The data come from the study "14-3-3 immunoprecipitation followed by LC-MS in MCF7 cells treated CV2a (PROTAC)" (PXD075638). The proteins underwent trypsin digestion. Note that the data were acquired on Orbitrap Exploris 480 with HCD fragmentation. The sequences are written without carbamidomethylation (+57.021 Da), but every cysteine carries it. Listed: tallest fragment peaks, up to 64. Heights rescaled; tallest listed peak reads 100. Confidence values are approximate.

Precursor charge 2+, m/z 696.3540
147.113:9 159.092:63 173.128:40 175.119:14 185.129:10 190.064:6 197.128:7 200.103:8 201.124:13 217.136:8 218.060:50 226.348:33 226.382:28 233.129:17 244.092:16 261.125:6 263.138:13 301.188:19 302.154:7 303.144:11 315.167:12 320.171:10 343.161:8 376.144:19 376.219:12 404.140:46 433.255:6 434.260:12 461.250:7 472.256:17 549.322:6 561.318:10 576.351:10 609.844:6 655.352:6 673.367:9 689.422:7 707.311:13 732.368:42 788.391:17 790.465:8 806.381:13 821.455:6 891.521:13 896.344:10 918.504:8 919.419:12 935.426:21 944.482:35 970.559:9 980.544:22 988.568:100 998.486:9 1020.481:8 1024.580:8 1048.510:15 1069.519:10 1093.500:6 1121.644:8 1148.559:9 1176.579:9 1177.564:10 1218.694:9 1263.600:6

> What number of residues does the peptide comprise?
Peptide length = 12 residues.

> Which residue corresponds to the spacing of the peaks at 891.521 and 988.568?
The difference is 97.047, which corresponds to proline (P), residue mass 97.053.

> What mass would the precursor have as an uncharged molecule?
Computed: 1390.693 Da. Method: (m/z − 1.00728) × 2.

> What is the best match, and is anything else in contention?
CGWPTTITVQTK (almost certain, 99%)

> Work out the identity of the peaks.
m/z 147.113: y1
m/z 159.092: Imm-W
m/z 190.064: a2
m/z 218.060: b2
m/z 376.144: a3
m/z 376.219: y3
m/z 404.140: b3
m/z 689.422: y6
m/z 790.465: y7
m/z 891.521: y8
m/z 970.559: y9-H2O
m/z 988.568: y9
m/z 998.486: b9-H2O
Further peaks fit a co-eluting peptide: RLQQELDDATMDLEQQR, charge 3, m/z 697.00; its peaks: y1 175.119, b5 655.352, y5 673.367, y6 788.391, y8 1020.481